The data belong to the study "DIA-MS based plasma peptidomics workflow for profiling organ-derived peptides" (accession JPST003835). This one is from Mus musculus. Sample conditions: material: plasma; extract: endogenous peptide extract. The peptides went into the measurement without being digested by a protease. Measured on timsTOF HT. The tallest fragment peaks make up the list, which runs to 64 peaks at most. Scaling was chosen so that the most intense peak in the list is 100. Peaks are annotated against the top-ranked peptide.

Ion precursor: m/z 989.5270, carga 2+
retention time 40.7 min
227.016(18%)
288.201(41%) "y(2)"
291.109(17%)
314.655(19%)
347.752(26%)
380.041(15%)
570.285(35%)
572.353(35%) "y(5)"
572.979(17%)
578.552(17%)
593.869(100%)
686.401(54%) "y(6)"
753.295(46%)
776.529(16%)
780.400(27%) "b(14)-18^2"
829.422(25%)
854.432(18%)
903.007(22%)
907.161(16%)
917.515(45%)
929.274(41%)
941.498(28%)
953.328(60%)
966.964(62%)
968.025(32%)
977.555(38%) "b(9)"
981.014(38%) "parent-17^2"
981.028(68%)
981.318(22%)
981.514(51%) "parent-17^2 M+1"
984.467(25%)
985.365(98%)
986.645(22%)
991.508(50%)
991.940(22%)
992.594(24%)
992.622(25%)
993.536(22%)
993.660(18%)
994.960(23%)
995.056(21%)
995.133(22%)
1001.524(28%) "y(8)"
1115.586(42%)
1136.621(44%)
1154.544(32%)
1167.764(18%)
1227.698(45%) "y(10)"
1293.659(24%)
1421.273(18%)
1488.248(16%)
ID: SSATTFRLLWENGNLLR
Confidence in the match: probable
Modifications: none | Elemental formula: C88H140N26O26 | Calculated monoisotopic mass: 1977.0432 Da | Error: -1.9 ppm | Matched intensity: 21% | Bonds covered: 5 of 16 | From protein: Complement C3 (C3, P01027) | Position in protein: 1304-1320 | Taxon: Mus musculus